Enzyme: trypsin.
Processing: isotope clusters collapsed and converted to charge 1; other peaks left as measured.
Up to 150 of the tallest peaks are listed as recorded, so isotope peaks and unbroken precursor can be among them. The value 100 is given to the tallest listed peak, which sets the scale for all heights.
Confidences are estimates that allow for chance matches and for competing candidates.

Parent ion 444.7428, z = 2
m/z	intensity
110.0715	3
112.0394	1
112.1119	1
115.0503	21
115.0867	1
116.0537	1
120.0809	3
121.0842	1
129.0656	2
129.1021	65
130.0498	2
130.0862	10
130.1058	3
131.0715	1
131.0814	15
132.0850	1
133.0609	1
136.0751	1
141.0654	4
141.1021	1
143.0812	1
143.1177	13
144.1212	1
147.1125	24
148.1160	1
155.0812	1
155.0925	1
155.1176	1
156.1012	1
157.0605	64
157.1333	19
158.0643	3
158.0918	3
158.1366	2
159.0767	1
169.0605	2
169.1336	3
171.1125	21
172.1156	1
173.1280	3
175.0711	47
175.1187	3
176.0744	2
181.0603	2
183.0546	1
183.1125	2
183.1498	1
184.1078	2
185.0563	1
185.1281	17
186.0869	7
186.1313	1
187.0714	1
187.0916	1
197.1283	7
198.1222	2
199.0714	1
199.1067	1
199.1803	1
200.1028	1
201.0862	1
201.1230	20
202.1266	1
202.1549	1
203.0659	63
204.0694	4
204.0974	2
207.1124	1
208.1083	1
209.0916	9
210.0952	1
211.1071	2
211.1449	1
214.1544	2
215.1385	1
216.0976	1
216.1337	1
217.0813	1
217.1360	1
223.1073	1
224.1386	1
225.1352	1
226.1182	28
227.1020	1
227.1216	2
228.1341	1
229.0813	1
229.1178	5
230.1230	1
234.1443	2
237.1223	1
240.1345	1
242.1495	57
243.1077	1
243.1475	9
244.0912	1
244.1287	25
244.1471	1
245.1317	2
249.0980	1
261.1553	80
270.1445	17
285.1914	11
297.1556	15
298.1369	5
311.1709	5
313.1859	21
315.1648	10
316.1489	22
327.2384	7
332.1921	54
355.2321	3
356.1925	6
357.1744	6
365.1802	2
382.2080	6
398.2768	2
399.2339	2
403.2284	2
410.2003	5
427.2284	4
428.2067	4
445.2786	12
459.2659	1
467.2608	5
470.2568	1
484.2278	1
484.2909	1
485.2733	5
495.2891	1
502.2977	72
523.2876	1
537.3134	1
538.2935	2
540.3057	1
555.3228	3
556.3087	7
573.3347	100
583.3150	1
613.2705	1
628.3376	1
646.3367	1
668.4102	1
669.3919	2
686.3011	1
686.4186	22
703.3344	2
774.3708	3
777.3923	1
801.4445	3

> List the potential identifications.
SDIAGLANK
Confidence in the match: 0.99
Other possibilities: none

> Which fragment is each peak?
129.07 [internal AG]; 129.10 [y1-H2O]; 130.09 [y1-NH3]; 130.11 [y1-H2O M+1]; 143.12 [internal GL-CO]; 144.12 [internal GL-CO M+1]; 147.11 [y1]; 148.12 [y1 M+1]; 157.13 [internal IA-CO]; 158.09 [internal AN-CO]; 158.14 [internal IA-CO M+1]; 171.11 [internal GL]; 172.12 [internal GL M+1]; 175.07 [a2]; 176.07 [a2 M+1]; 185.06 [b2-H2O]; 185.13 [internal IA]; 186.09 [internal AN]; 186.13 [internal IA M+1]; 187.09 [internal AN M+1]; 201.12 [internal DI-CO]; 202.13 [internal DI-CO M+1]; 203.07 [b2]; 204.07 [b2 M+1]; 229.12 [internal DI]; 230.12 [internal DI M+1]; 242.15 [internal IAG]; 244.13 [y2-NH3]; 245.13 [y2-NH3 M+1]; 261.16 [y2]; 298.14 [b3-H2O]; 313.19 [internal AGLA]; 315.16 [y3-NH3]; 316.15 [b3]; 332.19 [y3]; 355.23 [internal IAGL]; 356.19 [internal GLAN]; 357.17 [internal DIAG]; 485.27 [y5-NH3]; 502.30 [y5]; 556.31 [y6-NH3]; 573.33 [y6]; 669.39 [y7-NH3]; 686.42 [y7]; 801.44 [y8]

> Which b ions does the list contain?
b2 and b3.

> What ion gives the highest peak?
The ion at m/z 573.3347 is y6, corresponding to the last 6 residues (AGLANK), charge 1+.

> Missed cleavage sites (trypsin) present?
None were missed.